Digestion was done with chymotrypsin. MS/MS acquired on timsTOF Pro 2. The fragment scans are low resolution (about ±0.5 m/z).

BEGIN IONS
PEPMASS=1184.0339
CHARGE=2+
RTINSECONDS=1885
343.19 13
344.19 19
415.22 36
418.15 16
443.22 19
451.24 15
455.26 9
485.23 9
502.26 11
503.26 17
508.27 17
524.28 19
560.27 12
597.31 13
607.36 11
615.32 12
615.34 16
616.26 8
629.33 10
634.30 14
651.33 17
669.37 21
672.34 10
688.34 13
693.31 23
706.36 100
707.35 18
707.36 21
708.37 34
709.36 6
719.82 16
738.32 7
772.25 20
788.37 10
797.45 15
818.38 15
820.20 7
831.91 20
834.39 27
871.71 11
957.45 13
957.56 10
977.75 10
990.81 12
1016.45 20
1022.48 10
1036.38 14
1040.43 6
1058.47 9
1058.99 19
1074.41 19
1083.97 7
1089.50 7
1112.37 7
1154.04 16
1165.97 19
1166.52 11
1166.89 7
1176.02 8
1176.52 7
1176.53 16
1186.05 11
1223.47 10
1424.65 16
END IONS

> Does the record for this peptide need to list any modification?
None.

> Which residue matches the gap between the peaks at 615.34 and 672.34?
Delta = 57.00; match: glycine (G) (residue mass 57.02).

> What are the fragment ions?
y7: 706.36
b4: 415.22
y8: 834.39
b3: 344.19
y7 13C: 707.35
y5: 508.27
b6: 615.34
y4: 451.24
b6-H2O: 597.31
y7-H2O: 688.34
b10: 957.45
y11: 1166.52
b5: 502.26
b7: 672.34
b5-NH3: 485.23
b6 13C: 616.26
precursor-NH3^2: 1176.02

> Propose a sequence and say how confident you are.
* SQQASLGPTSDEFGQQPTGPTSF (99%)

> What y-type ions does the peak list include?
y4, y5, y7, y8 and y11.

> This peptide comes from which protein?
Synaptoporin (SYNPR, Q8TBG9), residues 239 to 261.

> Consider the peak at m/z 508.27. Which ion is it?
The m/z 508.27 peak is y5, meaning the last 5 residues (GPTSF), charge 1+.